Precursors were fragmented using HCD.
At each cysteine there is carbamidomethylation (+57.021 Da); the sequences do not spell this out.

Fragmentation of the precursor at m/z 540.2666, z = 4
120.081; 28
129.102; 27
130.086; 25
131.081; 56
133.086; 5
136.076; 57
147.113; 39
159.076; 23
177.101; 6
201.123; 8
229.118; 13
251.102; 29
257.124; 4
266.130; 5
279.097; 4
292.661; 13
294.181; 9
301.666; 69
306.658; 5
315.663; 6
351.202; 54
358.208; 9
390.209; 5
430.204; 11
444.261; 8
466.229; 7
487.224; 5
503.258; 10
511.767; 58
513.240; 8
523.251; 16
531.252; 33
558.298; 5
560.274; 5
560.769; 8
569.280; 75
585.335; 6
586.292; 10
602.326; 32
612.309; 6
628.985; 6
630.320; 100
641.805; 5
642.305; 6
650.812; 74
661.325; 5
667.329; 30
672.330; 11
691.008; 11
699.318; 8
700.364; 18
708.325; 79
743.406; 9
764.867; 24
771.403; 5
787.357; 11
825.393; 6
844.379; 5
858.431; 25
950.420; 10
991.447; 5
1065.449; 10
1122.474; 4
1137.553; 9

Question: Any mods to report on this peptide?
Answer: The answer is yes: deamidation on N10.

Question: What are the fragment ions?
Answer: {"147.113": "y1+", "294.181": "y2+", "351.202": "y3+", "466.229": "y4+", "511.767": "y9++", "1137.553": "y10+", "569.280": "y10++", "650.812": "y11++", "708.325": "y12++", "764.867": "y13++", "628.985": "y16+++", "667.329": "y17+++", "691.008": "y18+++", "159.076": "b2+", "430.204": "b4+", "531.252": "b5+", "266.130": "b5++", "630.320": "b6+", "315.663": "b6++", "743.406": "b7+", "858.431": "b8+", "129.102": "y1-H2O+", "130.086": "y1-NH3+", "503.258": "y9-NH3++", "560.274": "y10-H2O++", "560.769": "y10-NH3++", "641.805": "y11-H2O++", "642.305": "y11-NH3++", "699.318": "y12-H2O++", "513.240": "b5-H2O+", "257.124": "b5-H2O++", "612.309": "b6-H2O+", "306.658": "b6-H2O++", "131.081": "a2+", "602.326": "a6+", "201.123": "internal-TV", "229.118": "internal-ID", "251.102": "internal-DY-CO", "279.097": "internal-DY", "120.081": "F immonium", "136.076": "Y immonium"}

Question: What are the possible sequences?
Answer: SADRTVIDYN[Deamidated]GERTLDGFK [99%]